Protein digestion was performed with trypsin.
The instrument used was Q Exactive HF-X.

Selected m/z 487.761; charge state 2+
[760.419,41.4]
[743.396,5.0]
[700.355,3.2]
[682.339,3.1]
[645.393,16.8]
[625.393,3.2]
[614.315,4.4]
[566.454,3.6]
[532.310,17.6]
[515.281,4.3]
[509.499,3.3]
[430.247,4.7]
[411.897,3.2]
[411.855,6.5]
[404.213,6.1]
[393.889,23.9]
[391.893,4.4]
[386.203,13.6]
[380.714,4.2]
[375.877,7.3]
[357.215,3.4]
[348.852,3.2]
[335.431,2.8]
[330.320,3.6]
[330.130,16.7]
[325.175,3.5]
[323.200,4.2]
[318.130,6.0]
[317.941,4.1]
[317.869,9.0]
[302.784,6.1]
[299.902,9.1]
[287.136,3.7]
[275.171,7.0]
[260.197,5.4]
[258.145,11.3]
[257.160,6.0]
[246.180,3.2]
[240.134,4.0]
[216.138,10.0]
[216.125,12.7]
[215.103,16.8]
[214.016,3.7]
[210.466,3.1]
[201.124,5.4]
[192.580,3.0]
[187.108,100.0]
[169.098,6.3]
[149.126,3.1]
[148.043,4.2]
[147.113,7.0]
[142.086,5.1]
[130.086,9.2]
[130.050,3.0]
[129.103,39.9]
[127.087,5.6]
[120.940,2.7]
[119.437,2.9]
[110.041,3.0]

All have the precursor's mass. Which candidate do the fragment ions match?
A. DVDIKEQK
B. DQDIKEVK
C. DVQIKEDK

Candidate A. The b and y ion matches total 12 for A, 3 for B and 5 for C.

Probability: 0.99
Annotated peaks:
y1: 147.113
y2: 275.171
y3: 404.213
y4: 532.310
y5: 645.393
y5(2+): 323.200
y6: 760.419
y6(2+): 380.714
y7(2+): 430.247
b2: 215.103
b3: 330.130
b6: 700.355
y1-H2O: 129.103
y1-NH3: 130.086
y2-H2O: 257.160
y2-NH3: 258.145
y3-H2O: 386.203
y4-NH3: 515.281
y6-NH3: 743.396
b6-H2O: 682.339
a2: 187.108
int(DIK): 357.215